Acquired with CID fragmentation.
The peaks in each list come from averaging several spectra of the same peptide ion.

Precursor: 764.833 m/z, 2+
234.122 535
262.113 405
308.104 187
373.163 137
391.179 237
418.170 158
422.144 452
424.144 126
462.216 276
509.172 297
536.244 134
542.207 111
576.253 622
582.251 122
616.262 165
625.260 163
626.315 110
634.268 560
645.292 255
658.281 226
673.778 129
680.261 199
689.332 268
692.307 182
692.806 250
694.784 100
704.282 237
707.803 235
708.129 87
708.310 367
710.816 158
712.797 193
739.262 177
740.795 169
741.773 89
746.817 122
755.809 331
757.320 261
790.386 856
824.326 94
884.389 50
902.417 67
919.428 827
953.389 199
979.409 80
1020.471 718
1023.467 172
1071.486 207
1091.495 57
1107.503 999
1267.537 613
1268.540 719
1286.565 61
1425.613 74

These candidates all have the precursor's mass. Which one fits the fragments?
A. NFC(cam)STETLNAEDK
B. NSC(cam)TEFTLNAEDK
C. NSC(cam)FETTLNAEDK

A
Match counts for b and y ions: 15 for A, 9 for B and 11 for C.

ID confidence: almost certain, 99%
Ion assignments:
391.179 → y3
462.216 → y4
576.253 → y5
689.332 → y6
790.386 → y7
919.428 → y8
1020.471 → y9
1107.503 → y10
634.268 → y11²⁺
707.803 → y12²⁺
262.113 → b2
422.144 → b3
509.172 → b4
739.262 → b6
953.389 → b8
373.163 → y3-H2O
625.260 → y11-H2O²⁺
234.122 → a2
755.809 → p-H2O²⁺
308.104 → int(FC(cam))
708.310 → y12²⁺ 13C